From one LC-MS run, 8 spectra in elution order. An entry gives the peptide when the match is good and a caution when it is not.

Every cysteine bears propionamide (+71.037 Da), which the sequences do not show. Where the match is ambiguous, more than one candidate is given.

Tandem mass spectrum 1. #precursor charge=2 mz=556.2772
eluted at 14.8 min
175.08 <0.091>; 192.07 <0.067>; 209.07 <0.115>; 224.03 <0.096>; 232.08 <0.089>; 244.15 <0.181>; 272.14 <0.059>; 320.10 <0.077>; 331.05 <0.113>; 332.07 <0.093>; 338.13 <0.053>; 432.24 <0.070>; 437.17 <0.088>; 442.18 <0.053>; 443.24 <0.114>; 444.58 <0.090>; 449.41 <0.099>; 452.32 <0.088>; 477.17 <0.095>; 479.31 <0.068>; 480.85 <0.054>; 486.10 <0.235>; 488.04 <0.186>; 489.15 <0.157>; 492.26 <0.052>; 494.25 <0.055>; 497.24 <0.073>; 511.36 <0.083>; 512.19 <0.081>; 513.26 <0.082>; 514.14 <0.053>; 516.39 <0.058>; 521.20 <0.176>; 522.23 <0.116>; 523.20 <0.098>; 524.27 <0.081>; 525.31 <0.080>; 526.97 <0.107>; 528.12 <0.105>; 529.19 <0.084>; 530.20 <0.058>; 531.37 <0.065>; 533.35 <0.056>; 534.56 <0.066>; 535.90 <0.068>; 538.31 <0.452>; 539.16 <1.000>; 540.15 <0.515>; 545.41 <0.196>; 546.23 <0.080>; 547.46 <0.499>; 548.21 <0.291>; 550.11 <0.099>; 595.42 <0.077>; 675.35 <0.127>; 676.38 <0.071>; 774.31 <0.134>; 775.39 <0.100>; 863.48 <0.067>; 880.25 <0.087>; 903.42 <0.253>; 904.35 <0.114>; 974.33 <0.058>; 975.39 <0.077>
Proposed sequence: HAEVGEKEGR
Certainty: 99%
Species: Mus musculus | Specificity: one end was not made by the enzyme
Assignments:
ion	m/z
y1	175.08
b2-NH3	192.07
b2	209.07
y2	232.08
b3-H2O	320.10
b3	338.13
b4	437.17
y8^2	452.32
b5	494.25
p-H2O^2	547.46
y6	675.35
y6 iso1	676.38
y7	774.31
b8-NH3	863.48
b8	880.25
y8	903.42
y8 iso1	904.35
y9	974.33

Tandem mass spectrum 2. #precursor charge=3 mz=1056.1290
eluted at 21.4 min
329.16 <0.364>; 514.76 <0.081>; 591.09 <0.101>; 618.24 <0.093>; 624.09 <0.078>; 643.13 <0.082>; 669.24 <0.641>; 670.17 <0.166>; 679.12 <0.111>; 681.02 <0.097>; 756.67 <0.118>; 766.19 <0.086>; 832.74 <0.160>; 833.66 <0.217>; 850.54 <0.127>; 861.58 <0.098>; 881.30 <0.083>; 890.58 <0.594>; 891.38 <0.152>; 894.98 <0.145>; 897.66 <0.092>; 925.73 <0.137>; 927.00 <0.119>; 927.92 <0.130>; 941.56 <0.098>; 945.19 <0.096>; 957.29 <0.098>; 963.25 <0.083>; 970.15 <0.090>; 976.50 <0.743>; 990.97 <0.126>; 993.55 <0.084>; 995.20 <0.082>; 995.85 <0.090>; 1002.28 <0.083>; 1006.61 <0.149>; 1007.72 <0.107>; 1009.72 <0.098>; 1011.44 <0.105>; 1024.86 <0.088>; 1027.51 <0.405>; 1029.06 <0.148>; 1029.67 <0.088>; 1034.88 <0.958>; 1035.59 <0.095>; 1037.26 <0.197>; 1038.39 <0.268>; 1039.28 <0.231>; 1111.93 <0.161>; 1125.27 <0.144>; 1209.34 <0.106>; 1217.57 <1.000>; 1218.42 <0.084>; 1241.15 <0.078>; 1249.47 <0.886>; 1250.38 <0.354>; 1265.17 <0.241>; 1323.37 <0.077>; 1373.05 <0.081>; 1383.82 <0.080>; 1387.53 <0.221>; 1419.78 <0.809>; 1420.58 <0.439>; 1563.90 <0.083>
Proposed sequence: SGRGGSGVQSSR(+28.03)FEEDDGDVAM(+15.99)NDPQDGPR
Certainty: 15%
Also possible: SGR(+28.03)GGSGVQSSRFEEDDGDVAM(+15.99)NDPQDGPR 15%
Same sequence; the site is what is uncertain.
Assignments, taking the likeliest candidate:
ion	m/z
y3	329.16
y6	669.24
y6 iso1	670.17
y7-H2O or b15-H2O^2	766.19
b16^2	832.74
y8-NH3 or b17-H2O^2	881.30
b17^2	890.58
b19^2	976.50
y29^3 or y9-H2O	1027.51
b24^2	1249.47
y13	1387.53
b27^2	1419.78

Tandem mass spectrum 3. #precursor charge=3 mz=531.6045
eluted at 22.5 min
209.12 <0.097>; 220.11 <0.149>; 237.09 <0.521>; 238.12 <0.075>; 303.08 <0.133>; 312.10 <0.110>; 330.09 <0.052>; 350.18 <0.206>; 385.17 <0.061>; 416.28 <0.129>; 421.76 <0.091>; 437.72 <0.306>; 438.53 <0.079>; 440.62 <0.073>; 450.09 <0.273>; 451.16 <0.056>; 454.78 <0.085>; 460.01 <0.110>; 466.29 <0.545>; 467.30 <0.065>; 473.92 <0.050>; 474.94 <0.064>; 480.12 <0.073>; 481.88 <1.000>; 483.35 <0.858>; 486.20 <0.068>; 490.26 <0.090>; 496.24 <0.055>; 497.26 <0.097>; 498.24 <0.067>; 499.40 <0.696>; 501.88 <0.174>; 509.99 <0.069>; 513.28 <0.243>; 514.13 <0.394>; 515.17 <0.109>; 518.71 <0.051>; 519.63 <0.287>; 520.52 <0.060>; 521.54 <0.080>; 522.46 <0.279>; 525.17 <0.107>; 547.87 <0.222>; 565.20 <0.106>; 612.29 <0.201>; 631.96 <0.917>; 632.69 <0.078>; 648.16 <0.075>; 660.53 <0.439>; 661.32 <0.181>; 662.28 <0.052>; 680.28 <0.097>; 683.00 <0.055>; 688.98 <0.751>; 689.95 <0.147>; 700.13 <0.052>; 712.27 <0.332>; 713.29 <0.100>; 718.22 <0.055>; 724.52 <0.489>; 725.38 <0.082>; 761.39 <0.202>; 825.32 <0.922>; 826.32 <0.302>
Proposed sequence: GSAGGPAYGPPPSLHAR as its M+1 isotope
Certainty: 99%
Species: Mus musculus
Assignments:
ion	m/z
b5-H2O	312.10
b5	330.09
y12^3	421.76
y8^2	437.72
y9^2	466.29
b7-H2O	480.12
y15^3	483.35
y10^2	547.87
y12^2	631.96
y13^2	660.53
y6	680.28
y14^2	688.98
b9	718.22
y15^2	724.52

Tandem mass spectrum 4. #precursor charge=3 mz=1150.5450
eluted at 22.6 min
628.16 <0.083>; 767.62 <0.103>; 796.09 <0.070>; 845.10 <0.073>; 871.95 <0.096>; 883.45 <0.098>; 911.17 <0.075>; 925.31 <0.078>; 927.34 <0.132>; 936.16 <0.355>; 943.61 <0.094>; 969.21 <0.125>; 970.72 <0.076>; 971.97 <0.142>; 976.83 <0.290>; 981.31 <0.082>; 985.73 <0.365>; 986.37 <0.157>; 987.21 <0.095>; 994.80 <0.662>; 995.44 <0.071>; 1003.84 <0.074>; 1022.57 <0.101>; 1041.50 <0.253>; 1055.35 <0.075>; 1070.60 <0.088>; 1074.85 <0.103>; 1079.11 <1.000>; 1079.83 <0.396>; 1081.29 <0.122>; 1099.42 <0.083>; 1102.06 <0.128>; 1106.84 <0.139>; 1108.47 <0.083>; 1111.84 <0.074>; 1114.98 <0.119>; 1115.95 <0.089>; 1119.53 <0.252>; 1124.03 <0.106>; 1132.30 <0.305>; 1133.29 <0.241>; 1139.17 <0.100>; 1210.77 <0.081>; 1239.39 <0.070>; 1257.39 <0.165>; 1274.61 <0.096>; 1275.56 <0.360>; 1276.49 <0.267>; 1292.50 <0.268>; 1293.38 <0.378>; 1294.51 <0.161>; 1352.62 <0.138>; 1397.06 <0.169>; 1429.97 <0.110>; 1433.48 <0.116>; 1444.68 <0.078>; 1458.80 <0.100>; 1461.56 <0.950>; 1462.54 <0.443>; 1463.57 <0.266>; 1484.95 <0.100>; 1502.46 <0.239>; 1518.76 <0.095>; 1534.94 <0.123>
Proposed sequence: QAQTQTSPEHLAPQQDQVPTQAQSQEQTSEK as its M+1 isotope
Certainty: 75%
Assignments:
ion	m/z
y15^2	845.10
b16-H2O^2	871.95
y8	936.16
b18^2	994.80
y19^2	1079.11
b10	1108.47
y22^2	1239.39
b23^2	1257.39
b12-H2O	1274.61
b12-NH3	1275.56
b12-NH3 iso1	1276.49
b12	1292.50
y24^2	1352.62
y13-NH3	1444.68
y13	1461.56
y13 iso1	1462.54

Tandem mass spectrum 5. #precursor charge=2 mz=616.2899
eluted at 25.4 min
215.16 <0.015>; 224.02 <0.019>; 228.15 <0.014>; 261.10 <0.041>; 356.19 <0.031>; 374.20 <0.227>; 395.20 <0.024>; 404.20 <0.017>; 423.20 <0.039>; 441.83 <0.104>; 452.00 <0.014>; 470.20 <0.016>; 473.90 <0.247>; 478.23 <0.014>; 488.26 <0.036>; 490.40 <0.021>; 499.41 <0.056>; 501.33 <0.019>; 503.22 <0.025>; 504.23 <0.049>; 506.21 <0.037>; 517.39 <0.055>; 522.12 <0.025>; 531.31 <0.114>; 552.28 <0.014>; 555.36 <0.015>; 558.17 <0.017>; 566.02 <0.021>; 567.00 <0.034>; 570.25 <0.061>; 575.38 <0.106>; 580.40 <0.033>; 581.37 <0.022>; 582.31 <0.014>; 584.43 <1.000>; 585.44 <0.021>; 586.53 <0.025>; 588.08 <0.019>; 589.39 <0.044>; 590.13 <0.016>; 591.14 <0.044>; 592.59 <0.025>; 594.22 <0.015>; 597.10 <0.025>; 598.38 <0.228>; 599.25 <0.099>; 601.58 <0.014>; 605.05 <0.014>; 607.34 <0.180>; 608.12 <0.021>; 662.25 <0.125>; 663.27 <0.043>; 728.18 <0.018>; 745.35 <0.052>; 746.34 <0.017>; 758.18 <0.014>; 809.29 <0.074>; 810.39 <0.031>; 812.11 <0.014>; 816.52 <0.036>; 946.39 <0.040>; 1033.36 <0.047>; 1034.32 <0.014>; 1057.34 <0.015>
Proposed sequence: GLDHM(+15.99)ASSIER
Certainty: 99%
Species: Mus musculus | Specificity: one end was not made by the enzyme
Assignments:
ion	m/z
a4	395.20
b4	423.20
y8^2	473.90
y4	504.23
y9^2	531.31
b5	570.25
p-H2O^2	607.34
y6	662.25
y6 iso1	663.27
y7	809.29
y7 iso1	810.39
y8	946.39

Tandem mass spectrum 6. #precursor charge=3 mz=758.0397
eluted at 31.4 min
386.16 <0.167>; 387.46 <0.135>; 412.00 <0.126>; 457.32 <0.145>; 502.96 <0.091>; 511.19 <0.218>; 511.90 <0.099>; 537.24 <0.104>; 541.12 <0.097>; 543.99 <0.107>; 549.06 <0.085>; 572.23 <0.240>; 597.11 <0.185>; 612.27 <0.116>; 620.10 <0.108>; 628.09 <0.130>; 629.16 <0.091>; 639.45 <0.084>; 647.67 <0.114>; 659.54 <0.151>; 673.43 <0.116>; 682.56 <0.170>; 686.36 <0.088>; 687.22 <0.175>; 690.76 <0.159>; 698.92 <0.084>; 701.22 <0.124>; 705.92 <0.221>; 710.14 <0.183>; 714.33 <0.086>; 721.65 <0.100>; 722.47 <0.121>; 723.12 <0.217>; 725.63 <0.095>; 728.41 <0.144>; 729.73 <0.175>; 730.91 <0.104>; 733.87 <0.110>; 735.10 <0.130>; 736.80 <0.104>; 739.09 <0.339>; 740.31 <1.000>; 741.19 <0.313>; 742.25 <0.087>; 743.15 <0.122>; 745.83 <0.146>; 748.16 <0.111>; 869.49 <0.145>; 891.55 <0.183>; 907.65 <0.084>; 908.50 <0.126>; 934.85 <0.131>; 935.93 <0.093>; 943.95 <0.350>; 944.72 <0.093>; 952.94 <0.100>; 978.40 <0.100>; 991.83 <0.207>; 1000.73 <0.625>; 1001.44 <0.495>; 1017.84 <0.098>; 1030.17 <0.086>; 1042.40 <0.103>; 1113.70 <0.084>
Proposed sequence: AQTQRPN(+0.98)LIGLTSGDM(+15.99)DANPR
Certainty: 40%
Also possible: AQ(+0.98)TQRPNLIGLTSGDM(+15.99)DANPR 30%; AQTQ(+0.98)RPNLIGLTSGDM(+15.99)DANPR 15%
Same sequence; the site is what is uncertain.
Species: Mus musculus
Assignments, taking the likeliest candidate:
ion	m/z
y3	386.16
y4	457.32
b10^2	541.12
y5	572.23
y11^2	597.11
y8	891.55
b17^2	908.50
b18^2	943.95
y9	978.40
b19^2	1000.73

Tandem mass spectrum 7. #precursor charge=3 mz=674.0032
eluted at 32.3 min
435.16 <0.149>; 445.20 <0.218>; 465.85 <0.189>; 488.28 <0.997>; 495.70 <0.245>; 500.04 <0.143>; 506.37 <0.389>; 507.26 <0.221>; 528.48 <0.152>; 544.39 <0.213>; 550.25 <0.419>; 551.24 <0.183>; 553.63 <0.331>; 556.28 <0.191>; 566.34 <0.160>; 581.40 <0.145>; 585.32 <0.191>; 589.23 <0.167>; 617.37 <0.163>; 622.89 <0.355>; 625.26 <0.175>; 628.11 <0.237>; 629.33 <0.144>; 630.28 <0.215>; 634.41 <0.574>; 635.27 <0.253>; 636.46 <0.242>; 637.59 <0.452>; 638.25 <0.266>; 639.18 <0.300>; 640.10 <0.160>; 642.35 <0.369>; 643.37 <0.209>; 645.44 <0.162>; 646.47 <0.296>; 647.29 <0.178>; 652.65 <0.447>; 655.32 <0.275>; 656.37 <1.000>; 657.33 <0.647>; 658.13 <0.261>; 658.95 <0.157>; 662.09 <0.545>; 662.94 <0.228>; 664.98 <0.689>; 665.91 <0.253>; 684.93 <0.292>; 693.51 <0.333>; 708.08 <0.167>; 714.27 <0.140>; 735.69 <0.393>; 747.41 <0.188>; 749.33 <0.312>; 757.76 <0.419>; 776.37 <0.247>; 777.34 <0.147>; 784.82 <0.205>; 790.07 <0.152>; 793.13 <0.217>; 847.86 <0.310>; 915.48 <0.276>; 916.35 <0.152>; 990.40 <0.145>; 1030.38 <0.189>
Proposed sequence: IHNANPELTDGQ(-17.03)IQAM(+15.99)LR
Certainty: 75%
Assignments:
ion	m/z
y3	435.16
y4-H2O	488.28
b9^2	495.70
y4	506.37
b5	550.25
b5 iso1	551.24
b10^2	553.63
y10^2	566.34
y5-NH3	617.37
y11^2	622.89
y5	634.41
y5 iso1	635.27
b12^2	637.59
y13^2	735.69
y6	747.41
b14^2	757.76
b7	776.37
b7 iso1	777.34
y14^2	793.13
y8	915.48
y8 iso1	916.35
b9	990.40

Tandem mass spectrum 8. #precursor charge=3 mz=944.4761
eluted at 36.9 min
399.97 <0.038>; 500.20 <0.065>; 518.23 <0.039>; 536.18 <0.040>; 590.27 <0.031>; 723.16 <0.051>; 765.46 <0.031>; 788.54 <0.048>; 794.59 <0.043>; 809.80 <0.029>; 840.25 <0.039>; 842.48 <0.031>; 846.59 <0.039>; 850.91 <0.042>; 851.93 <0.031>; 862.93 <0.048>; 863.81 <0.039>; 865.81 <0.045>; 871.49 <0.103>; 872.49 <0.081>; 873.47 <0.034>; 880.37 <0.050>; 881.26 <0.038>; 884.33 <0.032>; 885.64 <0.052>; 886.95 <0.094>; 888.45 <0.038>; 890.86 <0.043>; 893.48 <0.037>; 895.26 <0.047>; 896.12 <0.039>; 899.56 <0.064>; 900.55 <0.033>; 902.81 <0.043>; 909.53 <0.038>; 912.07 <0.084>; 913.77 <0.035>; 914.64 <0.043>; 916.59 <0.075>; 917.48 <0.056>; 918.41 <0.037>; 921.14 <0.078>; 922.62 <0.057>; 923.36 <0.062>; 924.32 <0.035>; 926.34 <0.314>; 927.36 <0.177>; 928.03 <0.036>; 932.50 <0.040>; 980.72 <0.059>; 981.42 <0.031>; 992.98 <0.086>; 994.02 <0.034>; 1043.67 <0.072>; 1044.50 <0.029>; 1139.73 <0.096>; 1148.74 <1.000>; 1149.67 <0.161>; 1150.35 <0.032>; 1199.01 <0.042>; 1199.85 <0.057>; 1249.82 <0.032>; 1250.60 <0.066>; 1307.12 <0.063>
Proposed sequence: AFN(+0.98)TTPLTSGPRPGDSTSATPAIASTPSK
Certainty: 75%
Also possible: AFNTTPLTSGPRPGDSTSATPAIASTPSK as its M+1 isotope 10%
A deamidated peptide is hard to tell from a heavier isotope of the unmodified one.
Species: Mus musculus
Assignments, taking the likeliest candidate:
ion	m/z
b5-H2O	518.23
b5	536.18
y6	590.27
y17^2	794.59
y9	871.49
y19-H2O^2	912.07
y21^2	992.98
y24-H2O^2	1139.73
y24^2	1148.74
y26^2	1249.82
y27^2	1307.12

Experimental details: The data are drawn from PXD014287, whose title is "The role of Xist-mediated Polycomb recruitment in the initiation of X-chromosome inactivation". Species of origin: Mus musculus. The study asks how Xist RNA repeat regions recruit Polycomb complexes during the start of X-chromosome loss of activity, using Xist-inducible mutants in male mouse embryonic stem cells. ChIRP-MS captured the proteins bound to full-length Xist and to Xist lacking the B and C repeats after doxycycline induction at day 3 of differentiation, with uninduced full-length cells as the negative control. Only one run, the ΔB+C induced sample, is deposited here. The sample: strain: male embryonic stem cells, Xist-TetOP; material: differentiating embryonic stem cells; treatment: doxycycline (Xist induction); dose: 1.5 µg/ml; time: day 3 of differentiation; medium: LIF withdrawal differentiation medium (DMEM, 10% FBS); extract: Xist ChIRP pull-down, SDS-PAGE separated. Peptides were generated by digestion with trypsin. Instrument = LTQ Orbitrap Velos. Fragment tolerance: 0.5 m/z.